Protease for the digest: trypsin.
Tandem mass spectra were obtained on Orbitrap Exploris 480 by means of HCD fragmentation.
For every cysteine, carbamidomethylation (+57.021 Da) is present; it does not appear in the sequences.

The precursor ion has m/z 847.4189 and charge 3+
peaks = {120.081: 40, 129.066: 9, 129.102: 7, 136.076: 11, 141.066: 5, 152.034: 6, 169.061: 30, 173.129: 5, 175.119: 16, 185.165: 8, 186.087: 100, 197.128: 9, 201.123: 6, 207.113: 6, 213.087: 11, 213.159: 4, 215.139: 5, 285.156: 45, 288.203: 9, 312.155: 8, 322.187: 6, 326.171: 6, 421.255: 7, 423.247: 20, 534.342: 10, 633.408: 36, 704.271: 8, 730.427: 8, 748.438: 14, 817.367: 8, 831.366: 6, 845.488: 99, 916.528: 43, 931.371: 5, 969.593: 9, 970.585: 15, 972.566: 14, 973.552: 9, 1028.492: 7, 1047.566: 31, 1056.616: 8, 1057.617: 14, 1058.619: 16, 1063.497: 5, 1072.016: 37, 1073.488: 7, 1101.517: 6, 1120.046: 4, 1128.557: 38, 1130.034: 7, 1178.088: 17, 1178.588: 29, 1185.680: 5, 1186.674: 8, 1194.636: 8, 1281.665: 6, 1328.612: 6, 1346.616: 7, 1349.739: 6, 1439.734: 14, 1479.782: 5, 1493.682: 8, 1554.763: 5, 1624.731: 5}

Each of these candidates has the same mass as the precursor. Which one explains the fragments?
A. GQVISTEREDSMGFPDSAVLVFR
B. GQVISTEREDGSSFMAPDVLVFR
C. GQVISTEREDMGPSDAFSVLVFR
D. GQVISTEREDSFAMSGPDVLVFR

B. Matched b and y ions: 11 for A, 21 for B, 11 for C and 14 for D.

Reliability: 99%
Peak annotations: 175.119 = y1; 322.187 = y2; 421.255 = y3; 534.342 = y4; 633.408 = y5; 748.438 = y6; 845.488 = y7; 423.247 = y7(2+); 916.528 = y8; 1047.566 = y9; 1194.636 = y10; 1281.665 = y11; 1028.492 = y18(2+); 1072.016 = y19(2+); 1128.557 = y20(2+); 1178.088 = y21(2+); 186.087 = b2; 285.156 = b3; 1346.616 = b13; 1493.682 = b14; 1624.731 = b15; 730.427 = y6-H2O; 1063.497 = y19-NH3(2+); 1120.046 = y20-NH3(2+); 169.061 = b2-NH3; 1328.612 = b13-H2O; 1101.517 = b21-NH3(2+); 173.129 = int. IS-CO; 185.165 = int. VI-CO; 201.123 = int. IS; 213.087 = int. PD; 213.159 = int. VI; 312.155 = int. PDV; 120.081 = F immonium; 1178.588 = y21(2+) iso1